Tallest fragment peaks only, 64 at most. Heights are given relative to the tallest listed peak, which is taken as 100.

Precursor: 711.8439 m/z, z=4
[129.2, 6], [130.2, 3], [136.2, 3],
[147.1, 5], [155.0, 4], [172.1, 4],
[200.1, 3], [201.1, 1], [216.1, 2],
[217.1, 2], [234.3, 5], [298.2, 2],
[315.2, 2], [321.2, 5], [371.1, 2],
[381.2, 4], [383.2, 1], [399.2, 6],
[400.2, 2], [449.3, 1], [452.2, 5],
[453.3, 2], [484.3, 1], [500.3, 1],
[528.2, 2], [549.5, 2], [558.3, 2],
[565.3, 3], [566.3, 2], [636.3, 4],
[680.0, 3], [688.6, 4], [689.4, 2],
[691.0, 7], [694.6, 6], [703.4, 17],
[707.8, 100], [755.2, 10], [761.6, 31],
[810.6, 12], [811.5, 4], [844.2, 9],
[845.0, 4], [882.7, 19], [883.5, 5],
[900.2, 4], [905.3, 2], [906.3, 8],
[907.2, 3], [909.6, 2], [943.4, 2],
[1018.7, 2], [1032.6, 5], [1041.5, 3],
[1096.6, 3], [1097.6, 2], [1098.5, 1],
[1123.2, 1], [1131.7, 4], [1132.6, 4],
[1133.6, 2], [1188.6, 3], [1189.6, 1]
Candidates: {"QADTFPDRDHFGRIFYNQAIMSSK": "very strong, 99%"}
Monoisotopic mass: 2843.3449 Da; Error: +0.5 ppm; Bond coverage: 13 of 23; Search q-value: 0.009; Protein: Methylcrotonoyl-CoA carboxylase beta chain, mitochondrial (Mccc2, Q3ULD5); Neutral mass: 2843.346 Da
Assigned peaks: 707.8 -> precursor-18^4, 761.6 -> y19^3, 882.7 -> y22^3, 810.6 -> y20^3, 844.2 -> y21^3, 906.3 -> y23^3, 399.2 -> b4-17, 129.2 -> y1-18, 452.2 -> y4, 321.2 -> y3, 147.1 -> y1, 234.3 -> y2, 636.3 -> y6, 172.1 -> a2, 136.2 -> imm. Y, 565.3 -> y5, 200.1 -> b2, 1188.6 -> y10, 1041.5 -> y9, 298.2 -> b3-17, 217.1 -> y2-17, 315.2 -> b3, 400.2 -> b4-17 M+1, 1189.6 -> y10 M+1

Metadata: The peptides result from digestion with trypsin. Measured on Orbitrap Fusion (HCD). Fragment m/z values are accurate only to about 0.5.